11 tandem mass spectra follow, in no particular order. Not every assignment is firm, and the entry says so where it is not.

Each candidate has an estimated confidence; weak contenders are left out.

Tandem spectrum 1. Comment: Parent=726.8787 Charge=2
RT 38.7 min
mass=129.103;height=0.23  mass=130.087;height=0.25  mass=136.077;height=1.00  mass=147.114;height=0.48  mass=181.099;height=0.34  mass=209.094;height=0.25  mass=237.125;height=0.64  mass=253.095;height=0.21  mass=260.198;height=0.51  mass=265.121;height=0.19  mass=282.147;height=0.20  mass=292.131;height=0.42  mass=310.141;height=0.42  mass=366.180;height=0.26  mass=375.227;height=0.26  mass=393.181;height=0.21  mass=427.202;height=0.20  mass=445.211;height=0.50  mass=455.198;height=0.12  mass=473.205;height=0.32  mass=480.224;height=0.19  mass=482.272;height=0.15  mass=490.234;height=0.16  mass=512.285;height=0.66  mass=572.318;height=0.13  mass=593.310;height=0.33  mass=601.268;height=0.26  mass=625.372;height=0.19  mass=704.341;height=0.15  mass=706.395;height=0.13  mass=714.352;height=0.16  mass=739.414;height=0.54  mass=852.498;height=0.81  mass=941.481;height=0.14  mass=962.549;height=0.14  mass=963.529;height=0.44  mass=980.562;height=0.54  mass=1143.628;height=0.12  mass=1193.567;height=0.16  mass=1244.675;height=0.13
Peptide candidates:
1. (pyro)-EPTYQLNIHDIK	moderate, 75%
What each peak is: y1-H2O (129.103), y1-NH3 (130.087), imm. Y (136.077), y1 (147.114), a2 (181.099), b2 (209.094), internal TY-CO (237.125), internal HD (253.095), y2 (260.198), internal TY (265.121), a3 (282.147), b3-H2O (292.131), b3 (310.141), internal IHD (366.180), y3 (375.227), internal TYQ (393.181), a4 (445.211), b4-H2O (455.198), b4 (473.205), internal NIHD (480.224), y8-NH3++ (482.272), internal PTYQ (490.234), y4 (512.285), y9++ (572.318), b5 (601.268), y5 (625.372), b6 (714.352), y6 (739.414), y7 (852.498), b8 (941.481), y8-H2O (962.549), y8-NH3 (963.529), y8 (980.562), y9 (1143.628), b10 (1193.567), y10 (1244.675)

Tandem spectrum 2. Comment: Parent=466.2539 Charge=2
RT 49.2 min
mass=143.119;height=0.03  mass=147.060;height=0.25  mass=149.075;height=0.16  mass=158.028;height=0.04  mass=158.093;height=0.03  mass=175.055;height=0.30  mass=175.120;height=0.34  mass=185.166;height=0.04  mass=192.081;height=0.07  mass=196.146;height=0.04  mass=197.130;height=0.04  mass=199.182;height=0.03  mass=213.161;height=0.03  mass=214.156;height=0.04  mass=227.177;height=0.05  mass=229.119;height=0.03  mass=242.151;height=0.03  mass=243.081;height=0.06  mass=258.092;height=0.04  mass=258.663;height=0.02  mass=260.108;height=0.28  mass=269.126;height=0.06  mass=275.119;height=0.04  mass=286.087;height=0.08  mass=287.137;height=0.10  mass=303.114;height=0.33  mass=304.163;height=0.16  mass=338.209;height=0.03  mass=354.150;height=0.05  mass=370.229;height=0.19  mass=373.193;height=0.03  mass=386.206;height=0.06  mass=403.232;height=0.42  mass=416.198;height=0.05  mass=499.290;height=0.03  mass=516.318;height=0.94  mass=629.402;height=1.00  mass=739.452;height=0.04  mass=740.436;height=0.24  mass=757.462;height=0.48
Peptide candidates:
1. (carb)-MQILVER	strong, 90%
Order taken from the database: none
What each peak is: a1 (147.060), y1-NH3 (158.093), b1 (175.055), y1 (175.120), internal LV-CO (185.166), internal IL-CO (199.182), internal LV (213.161), internal QI-CO (214.156), internal IL (227.177), internal VE (229.119), internal QI (242.151), y4++ (258.663), a2 (275.119), b2-NH3 (286.087), y2-NH3 (287.137), b2 (303.114), y2 (304.163), y6-H2O++ (370.229), y3-NH3 (386.206), y3 (403.232), b3 (416.198), y4-NH3 (499.290), y4 (516.318), y5 (629.402), y6-H2O (739.452), y6-NH3 (740.436), y6 (757.462)

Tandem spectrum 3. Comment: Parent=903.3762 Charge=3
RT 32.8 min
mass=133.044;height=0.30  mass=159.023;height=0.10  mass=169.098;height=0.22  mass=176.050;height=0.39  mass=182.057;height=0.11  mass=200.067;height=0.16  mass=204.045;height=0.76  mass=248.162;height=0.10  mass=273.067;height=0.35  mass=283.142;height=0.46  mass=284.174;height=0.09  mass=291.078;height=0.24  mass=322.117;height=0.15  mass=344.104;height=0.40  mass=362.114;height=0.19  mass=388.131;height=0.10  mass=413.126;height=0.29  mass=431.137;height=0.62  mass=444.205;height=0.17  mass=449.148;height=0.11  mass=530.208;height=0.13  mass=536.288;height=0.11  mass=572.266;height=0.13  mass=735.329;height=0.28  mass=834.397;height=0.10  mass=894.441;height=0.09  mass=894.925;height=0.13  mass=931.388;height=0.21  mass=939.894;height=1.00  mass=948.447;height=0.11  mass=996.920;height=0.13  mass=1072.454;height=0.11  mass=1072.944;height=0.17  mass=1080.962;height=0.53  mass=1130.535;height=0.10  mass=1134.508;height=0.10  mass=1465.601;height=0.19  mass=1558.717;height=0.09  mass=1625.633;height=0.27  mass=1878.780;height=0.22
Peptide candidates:
1. (carb)-C(cam)SASVPANPGVC(cam)GNC(cam)GENVYQC(cam)HK	strong, 90%
Order taken from the database: P6-A7, P9-V11, G13-C15, G16-E17, H23-K24
What each peak is: imm. C(cam) (133.044), internal PA (169.098), a1 (176.050), b1 (204.045), b2-H2O (273.067), internal PAN (283.142), y2 (284.174), b2 (291.078), b3-H2O (344.104), b3 (362.114), b4-H2O (431.137), y3 (444.205), b4 (449.148), b5-H2O (530.208), internal PANPGV (536.288), y4 (572.266), y5 (735.329), y6 (834.397), y16-NH3++ (931.388), y16++ (939.894), y7 (948.447), y17++ (996.920), y19-NH3++ (1072.454), y19++ (1080.962), y9 (1134.508), y12 (1465.601), y13 (1625.633), y16 (1878.780)

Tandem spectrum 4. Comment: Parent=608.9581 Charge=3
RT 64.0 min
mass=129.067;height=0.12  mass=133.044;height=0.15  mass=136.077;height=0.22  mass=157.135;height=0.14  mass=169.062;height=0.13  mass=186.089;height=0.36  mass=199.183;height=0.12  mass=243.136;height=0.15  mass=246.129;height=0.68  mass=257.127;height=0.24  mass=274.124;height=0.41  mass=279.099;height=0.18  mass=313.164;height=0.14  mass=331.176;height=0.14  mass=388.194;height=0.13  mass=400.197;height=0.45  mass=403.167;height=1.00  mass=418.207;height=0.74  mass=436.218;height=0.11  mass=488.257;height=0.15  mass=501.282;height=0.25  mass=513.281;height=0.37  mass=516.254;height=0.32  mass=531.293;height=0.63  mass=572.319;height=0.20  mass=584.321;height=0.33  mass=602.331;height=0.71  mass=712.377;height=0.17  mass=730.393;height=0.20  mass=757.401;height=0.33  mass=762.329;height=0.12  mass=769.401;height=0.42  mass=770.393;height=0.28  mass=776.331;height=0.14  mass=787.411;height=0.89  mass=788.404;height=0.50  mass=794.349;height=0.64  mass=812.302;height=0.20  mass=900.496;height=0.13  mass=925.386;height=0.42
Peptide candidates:
1. C(cam)LEIYDMIGQAISS(-h2o)SR	weak, 45%
2. C(cam)LEIYDMIGQAISSS(-h2o)R	weak, 45%
Positional isomers that this scan does not fully resolve.
What each peak is (top candidate): a1 (133.044), imm. Y (136.077), internal GQ (186.089), internal LE (243.136), a2 (246.129), internal GQA (257.127), b2 (274.124), internal YD (279.099), y3-H2O (313.164), y3 (331.176), y4-H2O (400.197), b3 (403.167), y4 (418.207), a4 (488.257), y5-H2O (513.281), b4 (516.254), y5 (531.293), y6-H2O (584.321), y6 (602.331), y7-H2O (712.377), y7 (730.393), y8-H2O (769.401), y8-NH3 (770.393), b6-H2O (776.331), y8 (787.411), b6 (794.349), y9 (900.496), b7 (925.386)

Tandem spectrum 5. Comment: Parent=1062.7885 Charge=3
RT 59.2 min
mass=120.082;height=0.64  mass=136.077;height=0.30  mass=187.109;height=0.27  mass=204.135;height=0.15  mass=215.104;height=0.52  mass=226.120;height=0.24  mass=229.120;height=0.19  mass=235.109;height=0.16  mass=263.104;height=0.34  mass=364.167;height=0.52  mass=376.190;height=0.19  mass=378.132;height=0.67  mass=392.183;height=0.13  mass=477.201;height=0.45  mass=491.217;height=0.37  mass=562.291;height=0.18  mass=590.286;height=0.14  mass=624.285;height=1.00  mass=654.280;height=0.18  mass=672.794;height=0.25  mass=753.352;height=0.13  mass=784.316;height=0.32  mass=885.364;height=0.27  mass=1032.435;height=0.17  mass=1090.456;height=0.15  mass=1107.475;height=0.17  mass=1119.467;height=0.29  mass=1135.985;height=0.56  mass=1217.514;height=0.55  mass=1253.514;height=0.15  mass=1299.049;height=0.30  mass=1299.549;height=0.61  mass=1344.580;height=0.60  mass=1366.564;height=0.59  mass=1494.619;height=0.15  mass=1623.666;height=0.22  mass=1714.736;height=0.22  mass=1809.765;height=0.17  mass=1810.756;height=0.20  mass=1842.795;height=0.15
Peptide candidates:
1. VDFDLYYGGEAFSVEQPQSFTC(cam)PYC(cam)GK with a sodium ion in place of a proton (+21.982 Da) (unlocalised)	strong, 90%
What each peak is: imm. F (120.082), imm. Y (136.077), a2 (187.109), y2 (204.135), b2 (215.104), internal QP (226.120), internal DL (229.120), internal FS (235.109), internal DF (263.104), y3 (364.167), internal FDL (376.190), internal DFD (378.132), internal DLY (392.183), b4 (477.201), internal DFDL (491.217), a5 (562.291), b5 (590.286), y5 (624.285), y11++ (672.794), b6 (753.352), y6 (784.316), y7 (885.364), y8 (1032.435), y19++ (1107.475), y9 (1119.467), y20++ (1135.985), y21++ (1217.514), y22++ (1299.049), y22++ iso1 (1299.549), y11 (1344.580), y13 (1623.666), b15 (1714.736), y15 (1809.765), y15 iso1 (1810.756), b16 (1842.795)

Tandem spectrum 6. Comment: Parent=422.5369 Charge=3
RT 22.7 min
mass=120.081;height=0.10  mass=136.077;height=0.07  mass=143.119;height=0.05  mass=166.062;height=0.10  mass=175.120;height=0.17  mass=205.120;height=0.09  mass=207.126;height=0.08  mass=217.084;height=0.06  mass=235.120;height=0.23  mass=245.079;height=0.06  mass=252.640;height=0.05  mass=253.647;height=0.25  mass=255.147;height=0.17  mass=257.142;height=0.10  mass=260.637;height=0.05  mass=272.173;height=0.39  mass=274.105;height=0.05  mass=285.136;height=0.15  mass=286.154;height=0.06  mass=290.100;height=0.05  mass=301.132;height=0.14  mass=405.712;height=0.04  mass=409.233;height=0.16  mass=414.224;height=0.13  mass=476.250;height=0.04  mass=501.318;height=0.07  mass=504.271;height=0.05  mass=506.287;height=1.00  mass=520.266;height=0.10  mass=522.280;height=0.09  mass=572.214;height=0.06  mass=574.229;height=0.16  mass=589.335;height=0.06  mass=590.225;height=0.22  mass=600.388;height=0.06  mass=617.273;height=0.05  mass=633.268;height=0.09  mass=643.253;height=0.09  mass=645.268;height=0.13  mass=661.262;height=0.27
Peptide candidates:
1. H(ox)FSSDAVPHPR	moderate, 70%
What each peak is: imm. F (120.081), y1 (175.120), y3++ (205.120), internal PH-CO (207.126), internal PH (235.120), y4++ (253.647), y2-NH3 (255.147), y2 (272.173), internal SDA (274.105), internal SSD (290.100), b2 (301.132), y3 (409.233), y4 (506.287), b5-H2O (572.214), b5 (590.225), a6 (633.268), b6-H2O (643.253), b6 (661.262)

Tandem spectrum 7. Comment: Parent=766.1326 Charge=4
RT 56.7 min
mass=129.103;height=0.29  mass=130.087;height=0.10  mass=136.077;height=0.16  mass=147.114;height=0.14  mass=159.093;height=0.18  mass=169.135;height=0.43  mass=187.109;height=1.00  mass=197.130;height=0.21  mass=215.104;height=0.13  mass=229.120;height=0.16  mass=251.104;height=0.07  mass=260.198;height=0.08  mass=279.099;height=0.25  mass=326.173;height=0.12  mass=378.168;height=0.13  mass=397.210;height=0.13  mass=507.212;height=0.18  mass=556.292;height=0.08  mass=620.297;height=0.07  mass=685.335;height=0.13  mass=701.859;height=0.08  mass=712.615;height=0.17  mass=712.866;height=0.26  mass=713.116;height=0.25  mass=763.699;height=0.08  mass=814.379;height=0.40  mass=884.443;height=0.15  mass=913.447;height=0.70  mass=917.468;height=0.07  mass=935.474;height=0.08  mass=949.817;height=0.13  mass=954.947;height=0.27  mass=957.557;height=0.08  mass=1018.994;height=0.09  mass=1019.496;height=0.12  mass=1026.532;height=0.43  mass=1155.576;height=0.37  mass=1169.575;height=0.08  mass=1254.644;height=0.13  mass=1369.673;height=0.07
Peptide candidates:
1. DVPVEALTTVKPYC(cam)NEIHAQAQLWLK and a calcium ion in place of two protons (+37.947 Da), position not fixed by the fragments	weak, 40%
What each peak is: y1-H2O (129.103), y1-NH3 (130.087), imm. Y (136.077), y1 (147.114), imm. W (159.093), a2 (187.109), b2 (215.104), y2 (260.198), internal PVE (326.173), internal PVEA (397.210), y24++++ (712.615), y24++++ iso1 (712.866), y24++++ iso2 (713.116), y22+++ (884.443), y23+++ (917.468), y24+++ (949.817), y15++ (954.947), y8 (957.557), y16++ (1018.994), y16++ iso1 (1019.496), y19++ (1169.575)

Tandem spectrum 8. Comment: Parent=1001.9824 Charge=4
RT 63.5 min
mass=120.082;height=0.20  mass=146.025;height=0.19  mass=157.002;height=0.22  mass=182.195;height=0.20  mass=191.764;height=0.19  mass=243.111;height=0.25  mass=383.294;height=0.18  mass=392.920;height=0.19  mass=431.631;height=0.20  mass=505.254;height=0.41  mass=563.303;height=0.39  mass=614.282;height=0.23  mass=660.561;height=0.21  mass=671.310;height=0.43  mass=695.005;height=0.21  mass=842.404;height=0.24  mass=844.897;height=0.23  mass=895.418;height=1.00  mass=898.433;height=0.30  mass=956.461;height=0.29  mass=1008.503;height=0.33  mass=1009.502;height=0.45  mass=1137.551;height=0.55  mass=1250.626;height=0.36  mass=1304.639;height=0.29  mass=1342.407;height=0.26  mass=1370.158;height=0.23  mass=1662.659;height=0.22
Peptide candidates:
1. IRHQN(deam)DMLMSNVNQINLNQTNQFLELSNMMTGVR	moderate, 70%
2. IRHQ(deam)NDMLMSNVNQINLNQTNQFLELSNMMTGVR	very weak, 15%
Positional isomers that this scan does not fully resolve.
What each peak is (top candidate): imm. F (120.082), internal NQ (243.111), b8++ (505.254), y5 (563.303), b10++ (614.282), b11++ (671.310), y8 (895.418), b15++ (898.433), y9 (1008.503), b8 (1009.502), y10 (1137.551), y11 (1250.626), b22++ (1304.639)

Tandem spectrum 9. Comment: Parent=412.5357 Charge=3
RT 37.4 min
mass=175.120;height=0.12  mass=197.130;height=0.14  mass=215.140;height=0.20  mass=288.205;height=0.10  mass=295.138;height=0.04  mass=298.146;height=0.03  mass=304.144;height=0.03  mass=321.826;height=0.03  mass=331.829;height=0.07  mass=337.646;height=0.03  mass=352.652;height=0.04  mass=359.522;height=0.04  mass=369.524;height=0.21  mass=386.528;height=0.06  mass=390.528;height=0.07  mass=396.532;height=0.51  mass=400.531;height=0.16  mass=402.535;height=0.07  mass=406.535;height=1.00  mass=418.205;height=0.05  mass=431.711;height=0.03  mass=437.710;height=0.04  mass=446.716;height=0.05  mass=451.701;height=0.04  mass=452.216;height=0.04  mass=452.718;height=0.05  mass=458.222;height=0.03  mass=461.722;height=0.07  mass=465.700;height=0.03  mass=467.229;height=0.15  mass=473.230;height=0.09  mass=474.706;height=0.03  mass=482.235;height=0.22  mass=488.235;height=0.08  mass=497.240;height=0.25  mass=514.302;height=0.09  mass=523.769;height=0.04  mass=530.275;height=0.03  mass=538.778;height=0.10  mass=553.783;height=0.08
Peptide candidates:
1. ELASPVSPELR with a calcium ion in place of two protons (+37.947 Da) (unlocalised)	strong, 90%
What each peak is: y1 (175.120), internal PV (197.130), a2 (215.140), y2 (288.205), y9+++ (331.829), y10+++ (369.524), precursor-H2O+++ (406.535), y7++ (418.205), y8-H2O++ (452.718), y8++ (461.722), y9-H2O++ (488.235), y9++ (497.240), y10++ (553.783)

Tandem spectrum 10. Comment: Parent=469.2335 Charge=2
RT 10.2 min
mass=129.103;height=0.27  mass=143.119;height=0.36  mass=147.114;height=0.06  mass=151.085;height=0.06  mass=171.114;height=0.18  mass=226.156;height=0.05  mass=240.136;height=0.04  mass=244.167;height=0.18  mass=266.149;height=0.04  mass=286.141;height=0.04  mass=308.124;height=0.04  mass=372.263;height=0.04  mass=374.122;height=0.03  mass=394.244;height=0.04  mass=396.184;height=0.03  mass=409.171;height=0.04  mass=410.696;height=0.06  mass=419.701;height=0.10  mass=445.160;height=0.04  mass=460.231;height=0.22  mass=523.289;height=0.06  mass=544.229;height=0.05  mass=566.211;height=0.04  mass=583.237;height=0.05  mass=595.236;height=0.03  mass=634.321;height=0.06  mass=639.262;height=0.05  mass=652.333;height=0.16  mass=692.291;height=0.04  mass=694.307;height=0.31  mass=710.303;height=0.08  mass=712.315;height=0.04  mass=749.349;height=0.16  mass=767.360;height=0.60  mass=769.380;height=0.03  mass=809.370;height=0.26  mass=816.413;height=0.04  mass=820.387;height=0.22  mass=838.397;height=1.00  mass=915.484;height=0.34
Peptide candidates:
1. VADEEKPK plus a sodium ion in place of a proton (+21.982 Da), site not determined	strong, 90%
What each peak is: y1-H2O (129.103), a2 (143.119), y1 (147.114), b2 (171.114), y2-H2O (226.156), y2 (244.167), b3 (286.141), y3 (372.263), b7++ (396.184), internal EE(na)K (409.171), y7-H2O++ (410.696), y7++ (419.701), precursor-H2O++ (460.231), y4 (523.289), b5 (566.211), y5-H2O (634.321), y5 (652.333), b6 (694.307), y6-H2O (749.349), y6 (767.360), y7-H2O (820.387), y7 (838.397)

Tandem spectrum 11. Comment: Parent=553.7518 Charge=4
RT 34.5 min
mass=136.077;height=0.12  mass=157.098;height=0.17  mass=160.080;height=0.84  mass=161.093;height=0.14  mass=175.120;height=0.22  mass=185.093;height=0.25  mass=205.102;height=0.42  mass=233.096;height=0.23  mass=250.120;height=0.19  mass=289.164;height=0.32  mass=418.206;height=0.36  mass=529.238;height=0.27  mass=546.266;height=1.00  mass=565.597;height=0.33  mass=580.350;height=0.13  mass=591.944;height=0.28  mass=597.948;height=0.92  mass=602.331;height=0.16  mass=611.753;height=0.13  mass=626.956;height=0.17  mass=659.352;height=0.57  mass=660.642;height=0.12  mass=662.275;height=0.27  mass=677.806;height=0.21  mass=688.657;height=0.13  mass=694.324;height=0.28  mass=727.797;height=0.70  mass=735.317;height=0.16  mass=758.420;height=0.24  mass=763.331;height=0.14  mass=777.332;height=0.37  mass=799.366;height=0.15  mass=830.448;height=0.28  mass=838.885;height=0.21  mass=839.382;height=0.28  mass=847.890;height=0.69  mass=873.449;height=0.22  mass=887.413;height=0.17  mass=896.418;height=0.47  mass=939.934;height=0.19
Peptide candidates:
1. MTTSPPKDSDQLDVIQENR, carrying a calcium ion in place of two protons (+37.947 Da) at an undetermined site	strong, 90%
What each peak is: internal SP-CO (157.098), y1 (175.120), internal SP (185.093), a2 (205.102), b2 (233.096), y2 (289.164), y3 (418.206), y4-NH3 (529.238), y4 (546.266), y14+++ (565.597), y15+++ (597.948), y16+++ (626.956), y5 (659.352), y17+++ (660.642), y11++ (677.806), y18+++ (694.324), b13++ (727.797), y12++ (735.317), y6 (758.420), b14++ (777.332), y13++ (799.366), y14-H2O++ (838.885), y14-NH3++ (839.382), y14++ (847.890), y7 (873.449), y15-H2O++ (887.413), y15++ (896.418), y16++ (939.934)

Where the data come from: Proteins were subjected to digestion with trypsin. The instrument was Orbitrap Exploris 480, and the fragmentation method was HCD.